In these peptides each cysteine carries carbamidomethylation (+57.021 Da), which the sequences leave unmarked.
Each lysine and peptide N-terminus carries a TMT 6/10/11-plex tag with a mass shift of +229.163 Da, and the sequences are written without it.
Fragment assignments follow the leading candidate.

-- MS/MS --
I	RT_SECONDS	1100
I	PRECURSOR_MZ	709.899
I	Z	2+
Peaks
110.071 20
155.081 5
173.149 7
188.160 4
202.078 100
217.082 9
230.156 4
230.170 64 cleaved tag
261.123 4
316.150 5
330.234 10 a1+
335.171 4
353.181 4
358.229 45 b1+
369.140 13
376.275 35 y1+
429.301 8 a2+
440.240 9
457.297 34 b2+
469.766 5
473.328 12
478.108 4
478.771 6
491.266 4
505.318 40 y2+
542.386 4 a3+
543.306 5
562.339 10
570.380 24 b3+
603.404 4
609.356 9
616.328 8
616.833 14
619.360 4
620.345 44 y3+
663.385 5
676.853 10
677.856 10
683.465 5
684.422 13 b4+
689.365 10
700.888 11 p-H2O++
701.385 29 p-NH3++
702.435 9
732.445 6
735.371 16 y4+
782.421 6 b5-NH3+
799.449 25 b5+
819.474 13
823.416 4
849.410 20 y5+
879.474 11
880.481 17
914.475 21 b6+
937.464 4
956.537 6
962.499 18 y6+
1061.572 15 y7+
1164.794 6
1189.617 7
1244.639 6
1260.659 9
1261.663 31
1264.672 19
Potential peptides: {"QVINN[+0.9840]DEK": "99%"}
Chemical formula: C55[13C]8H105N13[15N]2O21
Calculated mass: 1417.7819 Da
Explained intensity: 51%
Bonds covered: 7 of 7
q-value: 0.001
Precursor neutral mass: 1417.783 Da
Order not shown by the fragments: none

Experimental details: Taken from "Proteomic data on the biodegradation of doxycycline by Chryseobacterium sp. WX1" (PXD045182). The sample originates from Chryseobacterium sp. P567. Conditions of this sample: strain: WX1; material: cells; time: 24 h; medium: doxycycline degradation medium. The protease used was trypsin. Recorded with HCD fragmentation (instrument: Orbitrap Exploris 480).